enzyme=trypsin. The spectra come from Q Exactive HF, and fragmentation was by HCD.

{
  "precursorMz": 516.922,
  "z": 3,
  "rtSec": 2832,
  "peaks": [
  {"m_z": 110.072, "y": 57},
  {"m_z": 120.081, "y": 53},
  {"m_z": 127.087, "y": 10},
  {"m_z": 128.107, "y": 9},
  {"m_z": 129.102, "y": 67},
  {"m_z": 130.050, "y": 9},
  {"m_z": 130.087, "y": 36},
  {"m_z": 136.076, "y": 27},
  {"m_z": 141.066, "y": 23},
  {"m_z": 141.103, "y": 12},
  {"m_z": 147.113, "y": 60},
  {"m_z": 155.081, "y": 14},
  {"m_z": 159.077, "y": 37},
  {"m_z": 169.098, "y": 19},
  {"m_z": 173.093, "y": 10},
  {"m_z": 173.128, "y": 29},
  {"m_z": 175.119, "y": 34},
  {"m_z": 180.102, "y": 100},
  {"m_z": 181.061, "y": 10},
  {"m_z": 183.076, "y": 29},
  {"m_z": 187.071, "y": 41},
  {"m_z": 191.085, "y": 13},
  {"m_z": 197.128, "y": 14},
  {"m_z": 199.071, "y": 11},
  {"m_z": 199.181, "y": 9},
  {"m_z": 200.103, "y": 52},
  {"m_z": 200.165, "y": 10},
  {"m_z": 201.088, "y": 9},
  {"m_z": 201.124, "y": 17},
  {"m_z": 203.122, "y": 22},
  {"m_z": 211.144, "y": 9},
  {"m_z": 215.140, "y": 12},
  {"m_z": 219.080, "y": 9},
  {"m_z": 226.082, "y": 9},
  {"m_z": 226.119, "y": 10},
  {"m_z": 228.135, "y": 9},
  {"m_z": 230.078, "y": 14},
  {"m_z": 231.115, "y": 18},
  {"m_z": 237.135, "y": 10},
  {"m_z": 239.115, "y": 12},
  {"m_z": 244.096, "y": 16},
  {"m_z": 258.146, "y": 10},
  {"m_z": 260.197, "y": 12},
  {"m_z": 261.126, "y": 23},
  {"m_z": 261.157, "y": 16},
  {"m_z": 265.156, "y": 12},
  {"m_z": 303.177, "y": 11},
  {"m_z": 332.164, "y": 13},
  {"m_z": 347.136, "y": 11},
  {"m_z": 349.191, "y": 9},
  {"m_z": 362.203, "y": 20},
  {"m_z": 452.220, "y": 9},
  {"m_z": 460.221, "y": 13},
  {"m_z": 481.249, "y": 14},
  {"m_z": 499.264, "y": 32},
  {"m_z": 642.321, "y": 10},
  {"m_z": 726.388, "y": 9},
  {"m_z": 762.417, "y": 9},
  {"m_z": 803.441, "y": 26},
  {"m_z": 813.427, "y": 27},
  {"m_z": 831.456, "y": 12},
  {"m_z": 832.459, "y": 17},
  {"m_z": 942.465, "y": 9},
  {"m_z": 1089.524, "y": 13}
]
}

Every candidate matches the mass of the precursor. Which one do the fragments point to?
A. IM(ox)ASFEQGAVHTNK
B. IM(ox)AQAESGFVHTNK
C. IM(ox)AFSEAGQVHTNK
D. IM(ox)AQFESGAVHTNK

Selected: D, IM(ox)AQFESGAVHTNK.

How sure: 0.99
Peak labels: 110.072 -> immonium H | 120.081 -> immonium F | 129.102 -> y1-H2O | 130.087 -> y1-NH3 | 147.113 -> y1 | 173.093 -> y3-NH3++ | 197.128 -> b2-CH4SO | 228.135 -> int. GAV | 261.126 -> b2 | 261.157 -> y2 | 332.164 -> b3 | 347.136 -> int. M(ox)AQ | 362.203 -> y3 | 460.221 -> b4 | 481.249 -> y4-H2O | 499.264 -> y4 | 726.388 -> y7 | 813.427 -> y8 | 942.465 -> y9 | 1089.524 -> y10